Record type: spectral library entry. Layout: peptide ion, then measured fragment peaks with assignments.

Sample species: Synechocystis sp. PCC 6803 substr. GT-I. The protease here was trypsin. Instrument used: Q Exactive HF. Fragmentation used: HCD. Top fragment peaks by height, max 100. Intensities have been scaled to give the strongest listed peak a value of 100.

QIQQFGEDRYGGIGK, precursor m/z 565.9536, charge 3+
559.950 / 100% p-H2O+++
599.796 / 81% y11++
602.362 / 80%
197.129 / 75%
719.345 / 62% y13-NH3++
526.263 / 60% y10++
204.135 / 58% y2+
903.490 / 57%
701.430 / 56%
186.087 / 49%
214.155 / 48% a2+
503.293 / 47%
690.853 / 43%
129.066 / 37%
655.311 / 36% y12-NH3++
1018.518 / 35%
229.119 / 34%
227.139 / 34%
756.373 / 34%
147.113 / 33% y1+
196.145 / 33%
129.103 / 31% y1-H2O+
255.134 / 31%
201.124 / 30%
353.182 / 28% b3-NH3+
766.370 / 26% b14-H2O++
169.061 / 25%
894.490 / 24%
120.081 / 24% imm. F
130.086 / 23% y1-NH3+
718.852 / 23% y13-H2O++
498.219 / 22%
1051.517 / 22% y10+
175.119 / 21%
654.821 / 21% y12-H2O++
663.825 / 21% y12++
632.320 / 21%
875.405 / 21%
533.250 / 20%
601.321 / 19%
728.359 / 19%
221.129 / 18%
224.139 / 17% b2-H2O+
788.460 / 17%
605.320 / 17%
257.125 / 11%
242.150 / 11% b2+
419.207 / 10%
681.817 / 10% b12-H2O++ M+1
183.113 / 10%
710.834 / 10%
737.859 / 10% b13-H2O++
225.124 / 10% b2-NH3+
469.252 / 9%
727.855 / 9% y13++
433.231 / 9% y8++
587.324 / 8%
700.410 / 8%
274.188 / 8%
185.165 / 8%
710.337 / 8%
1198.581 / 8% y11+
775.375 / 8% b14++
750.425 / 8% y7+
993.555 / 8%
169.134 / 8%
474.231 / 8%
716.873 / 8%
678.310 / 7%
186.124 / 7% y2-H2O+
360.199 / 7%
811.411 / 7%
681.314 / 7% b12-H2O++
480.237 / 7%
479.569 / 7%
876.393 / 7%
375.716 / 7% y7++
661.343 / 7%
902.509 / 7%
470.224 / 7%
369.177 / 7%
239.114 / 6%
136.076 / 6% imm. Y
169.098 / 6%
918.414 / 6%
370.208 / 6% b3+
157.134 / 6%
548.281 / 6%
761.360 / 6%
175.072 / 6%
141.066 / 6%
697.363 / 6%
412.183 / 6%
632.837 / 6%
532.646 / 6%
302.243 / 6%
1596.193 / 5%
481.193 / 5%
785.463 / 5%
395.154 / 5%
How sure: very strong

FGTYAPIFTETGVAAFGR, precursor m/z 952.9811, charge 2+
1365.718 / 100% y13+
1155.580 / 25% y11+
1054.634 / 17%
1008.511 / 17% y10+
1436.754 / 13% y14+
522.235 / 11% b5-H2O+
1053.631 / 11%
393.177 / 10% internal GTYA
288.134 / 9% b3-H2O+
778.421 / 9% y8+
306.145 / 9% b3+
183.149 / 8% internal PI-CO
907.462 / 8% y9+
136.076 / 8% imm. Y
683.362 / 7% y13++
494.240 / 7%
211.144 / 6% internal PI
304.129 / 6% internal GTY-H2O
512.251 / 6% a5+
677.373 / 6% y7+
359.171 / 6%
1268.664 / 6% y12+
322.140 / 5% internal GTY
1183.676 / 5%
423.202 / 5%
521.283 / 5% y5+
332.160 / 5% internal YAP
546.289 / 5%
1411.787 / 5%
540.245 / 4% b5+
451.197 / 4% b4-H2O+
495.220 / 4%
441.213 / 4% a4+
375.167 / 4%
219.113 / 3% internal AF
377.182 / 3%
205.097 / 3% b2+
477.214 / 3%
1296.764 / 3%
379.209 / 3% y3+
265.118 / 3% internal TY
358.213 / 3% internal PIF
450.247 / 3% y4+
1182.672 / 3%
235.108 / 3% internal YA
475.251 / 3%
232.140 / 3% y2+
1348.704 / 3% y13-H2O+ M+1
237.123 / 3% internal TY-CO
215.114 / 2% y2-NH3+
730.410 / 2%
365.182 / 2%
330.142 / 2%
718.880 / 2% y14++
1347.710 / 2% y13-H2O+
337.155 / 2%
659.373 / 2%
469.206 / 2% b4+
387.130 / 2%
1574.847 / 2%
674.357 / 2% y13-H2O++
467.228 / 2%
260.139 / 2%
366.129 / 2%
243.109 / 2%
1599.816 / 2% y15+
395.265 / 2%
318.145 / 2% internal TYA-H2O
844.499 / 2%
276.135 / 2% internal AFG
424.181 / 2%
588.305 / 2% internal PIFTE
843.494 / 2%
175.119 / 2% y1+
172.072 / 1%
291.134 / 1%
247.108 / 1% internal TY-H2O
312.130 / 1%
449.218 / 1%
336.155 / 1% internal TYA
750.383 / 1% b7+
1410.782 / 1%
406.176 / 1%
1661.887 / 1%
169.098 / 1% internal AP
832.349 / 1%
159.076 / 1% internal GT
275.171 / 1%
620.352 / 1% y6+
590.216 / 1%
916.480 / 1%
191.118 / 1% internal AF-CO
732.362 / 1%
475.193 / 1%
637.300 / 1% b6+
1165.666 / 1%
1295.754 / 1%
465.211 / 1%
851.363 / 1%
382.176 / 1%
How sure: very strong

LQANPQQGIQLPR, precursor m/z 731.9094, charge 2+
1036.590 / 100% y9+
242.150 / 55% b2+
1221.671 / 42% y11+
683.420 / 27% y6+
518.799 / 27% y9++
272.172 / 24% y2+
1150.632 / 23% y10+
811.479 / 19% y7+
313.187 / 17% b3+
932.468 / 16%
131.118 / 15%
819.382 / 15%
186.088 / 15% internal AN
706.301 / 12%
822.399 / 11%
225.123 / 11% b2-NH3+
513.313 / 11% y4+
427.230 / 10% b4+
385.256 / 10% y3+
199.181 / 10%
226.119 / 9% internal PQ
871.410 / 9%
939.540 / 9% y8+
175.119 / 8% y1+
856.452 / 8%
430.157 / 7%
158.092 / 7% y1-NH3+
382.209 / 7%
1276.603 / 7%
1019.565 / 6% y9-NH3+
354.177 / 6% internal PQQ
1275.622 / 6%
410.203 / 6% b4-NH3+
1360.698 / 5%
635.264 / 5%
765.378 / 5%
510.286 / 5% y9-NH3++
1032.537 / 5%
317.193 / 5%
529.225 / 5%
1161.585 / 5%
1031.537 / 5%
635.318 / 4% b6-NH3+
432.247 / 4%
294.145 / 4%
314.146 / 4% internal QAN
227.176 / 4%
200.103 / 4% internal QA
101.071 / 4% imm. Q
844.439 / 4%
304.217 / 4%
183.113 / 4%
301.114 / 3%
399.237 / 3% a4+
245.076 / 3%
115.087 / 2%
419.189 / 2%
626.399 / 2% y5+
296.136 / 2%
652.338 / 2% b6+
342.141 / 2%
208.097 / 2%
950.506 / 2% b9+
169.061 / 2%
129.103 / 2%
666.360 / 2%
1199.625 / 2%
575.823 / 2% y10++
297.120 / 2%
1191.650 / 2% b11+
214.155 / 2% a2+
921.472 / 2%
256.130 / 2%
235.093 / 2%
678.110 / 2%
1162.571 / 2%
141.066 / 2%
496.289 / 2% y4-NH3+
1104.558 / 2%
501.232 / 1%
344.145 / 1%
750.315 / 1%
920.427 / 1%
392.193 / 1%
1232.641 / 1%
383.192 / 1%
201.123 / 1%
976.456 / 1%
316.113 / 1%
129.066 / 1%
1160.577 / 1%
116.071 / 1%
512.200 / 1%
295.177 / 1% b3-H2O+
229.118 / 1%
524.284 / 1% b5+
534.215 / 1%
155.081 / 1%
862.408 / 1%
254.150 / 1%
How sure: very strong

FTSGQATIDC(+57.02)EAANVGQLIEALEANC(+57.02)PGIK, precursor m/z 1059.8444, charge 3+
1201.589 / 100% y11+
888.425 / 83% y8+
414.271 / 81% y4+
759.382 / 69% y7+
1001.509 / 62% y9+
1314.674 / 61% y12+
1072.546 / 60% y10+
688.345 / 39% y6+
783.348 / 38%
1612.838 / 30% y15+
932.431 / 29%
574.304 / 28% y5+
806.405 / 26% b8+
788.395 / 23% b8-H2O+
1427.757 / 20% y13+
1565.692 / 20% b15+
592.272 / 18% b6+
1466.621 / 16% b14+
299.171 / 14% internal GQL
675.310 / 13% b7-H2O+
1210.506 / 13% b11+
693.321 / 13% b7+
921.432 / 13% b9+
760.294 / 13%
521.236 / 13% b5+
285.156 / 12% internal ANV
1352.579 / 12% b13+
1281.540 / 11% b12+
314.171 / 11% internal IEA
1184.573 / 11% y11-NH3+
641.275 / 10%
1183.583 / 10% y11-H2O+
243.134 / 9% internal IE
676.793 / 8%
974.426 / 8%
923.925 / 8%
661.224 / 8%
1045.462 / 7%
733.815 / 7%
1334.569 / 7% b13-H2O+
1171.542 / 6%
1263.532 / 6% b12-H2O+
268.166 / 6% internal PGI
1548.678 / 6% b15-NH3+
870.415 / 6% y8-H2O+
1547.681 / 6% b15-H2O+
923.428 / 6%
356.218 / 6% internal LIE
946.382 / 6%
227.175 / 6% internal LI
774.844 / 5%
574.260 / 5% b6-H2O+
317.218 / 5% y3+
1449.603 / 5% b14-NH3+
1750.772 / 5% b17+
318.145 / 5% b3-H2O+
476.144 / 5% internal DC(+57.02)EA
1272.588 / 5%
1192.497 / 5% b11-H2O+
945.372 / 5%
1622.706 / 5% b16+
1448.609 / 5% b14-H2O+
399.199 / 5% internal NVGQ
249.123 / 5% b2+
412.256 / 5% internal GQLI
1555.812 / 5% y14+
273.119 / 5% internal SGQ
873.378 / 5%
770.387 / 5%
427.255 / 5% internal LIEA
512.284 / 4%
257.124 / 4% internal GQA
671.320 / 4% y6-NH3+
774.346 / 4%
811.861 / 4%
1317.567 / 4%
1863.862 / 4% b18+
605.756 / 4%
503.225 / 4% b5-H2O+
405.108 / 4% internal DC(+57.02)E
547.181 / 4%
867.382 / 4%
657.300 / 4%
427.194 / 4%
1055.510 / 4% y10-NH3+
808.423 / 4%
1081.461 / 4% b10+
659.284 / 4%
1230.540 / 4%
875.359 / 4%
221.129 / 4% a2+
470.235 / 4%
540.277 / 4%
1595.815 / 4% y15-NH3+
410.203 / 4%
1297.648 / 4% y12-NH3+
445.205 / 4%
725.305 / 4%
903.416 / 4% b9-H2O+
556.295 / 4%
How sure: very strong

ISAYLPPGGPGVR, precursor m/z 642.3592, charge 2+
736.410 / 100% y8+
368.709 / 24% y8++
322.140 / 19% internal SAY
435.224 / 16% b4+
254.150 / 12% b3-H2O+
849.495 / 11% y9+
407.229 / 11% a4+
639.358 / 9% y7+
136.076 / 9% imm. Y
272.161 / 8% b3+
201.124 / 5% b2+
417.214 / 5% b4-H2O+
183.113 / 5% b2-H2O+
1012.558 / 4% y10+
719.384 / 4% y8-NH3+
235.108 / 4% internal AY
520.313 / 4% a5+
277.155 / 4% internal YL
718.399 / 4%
1083.594 / 3% y11+
320.182 / 3% y7++
542.304 / 3% y6+
304.130 / 2% internal SAY-H2O
175.119 / 2% y1+
503.287 / 2%
173.129 / 2% a2+
390.202 / 2%
207.113 / 2% internal AY-CO
340.223 / 2%
348.191 / 2% internal AYL
367.235 / 2%
249.160 / 2% internal YL-CO
548.308 / 2% b5+
831.436 / 2%
530.298 / 2% b5-H2O+
1170.625 / 2% y12+
389.220 / 1%
129.103 / 1%
756.394 / 1%
How sure: very strong

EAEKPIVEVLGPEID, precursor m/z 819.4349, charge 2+
284.124 / 100% internal GPE
227.103 / 77% internal PE
1108.626 / 55% b10+
473.224 / 50% y4+
397.208 / 46% internal LGPE
1165.647 / 42% b11+
995.542 / 41% b9+
369.213 / 38%
530.246 / 34% y5+
155.082 / 32% internal GP
247.129 / 26% y2+
1391.744 / 23% b13+
340.187 / 23% internal PEI
896.473 / 22% b8+
643.329 / 22% y6+
129.102 / 22%
538.324 / 20% internal PIVEV
136.076 / 18%
199.108 / 18% internal PE-CO
1090.615 / 16% b10-H2O+
651.408 / 15% internal PIVEVL
977.531 / 15% b9-H2O+
510.292 / 14%
767.432 / 14% b7+
439.255 / 13% internal PIVE
256.129 / 13%
127.087 / 12% internal GP-CO
749.420 / 11% b7-H2O+
498.274 / 11% b9++
1147.637 / 11% b11-H2O+
482.297 / 10%
243.134 / 10% internal EI
878.462 / 10% b8-H2O+
1052.557 / 10%
240.134 / 10% internal EK-H2O
310.212 / 10% internal PIV
183.149 / 9% internal PI-CO
779.502 / 9%
231.078 / 9%
455.213 / 8% y4-H2O+
312.191 / 8%
330.130 / 8% b3+
173.092 / 7% a2+
666.419 / 7%
201.124 / 7%
324.102 / 7%
379.198 / 7%
211.144 / 7% internal PI
249.160 / 7%
458.225 / 6% b4+
650.355 / 6% b6-H2O+
440.214 / 6% b4-H2O+
229.119 / 6% y2-H2O+
351.203 / 6%
567.351 / 6%
134.045 / 6% y1+
175.119 / 6%
836.521 / 6%
458.261 / 6%
197.129 / 6%
1200.623 / 6%
668.372 / 6%
583.326 / 6% b11++
943.965 / 5%
708.429 / 5%
1084.464 / 5%
554.817 / 5% b10++
201.087 / 5% b2+
258.145 / 5% internal EK
1373.728 / 5% b13-H2O+
742.398 / 5% y7+
405.204 / 5%
215.139 / 4% internal EI-CO
1313.710 / 4%
1080.626 / 4% a10+
512.237 / 4% y5-H2O+
183.077 / 4% b2-H2O+
1009.566 / 4%
874.504 / 4%
120.081 / 4%
328.187 / 4% internal VEV
908.552 / 4%
539.282 / 4%
147.113 / 4%
342.202 / 4% internal IVE
207.114 / 4%
181.097 / 4%
967.550 / 4% a9+
199.180 / 4%
496.276 / 3%
965.563 / 3%
625.319 / 3% y6-H2O+
210.025 / 3%
468.282 / 3% internal EKPI
670.378 / 3%
448.740 / 3% b8++
609.361 / 3%
799.418 / 3%
227.175 / 3%
1063.610 / 3%
How sure: very strong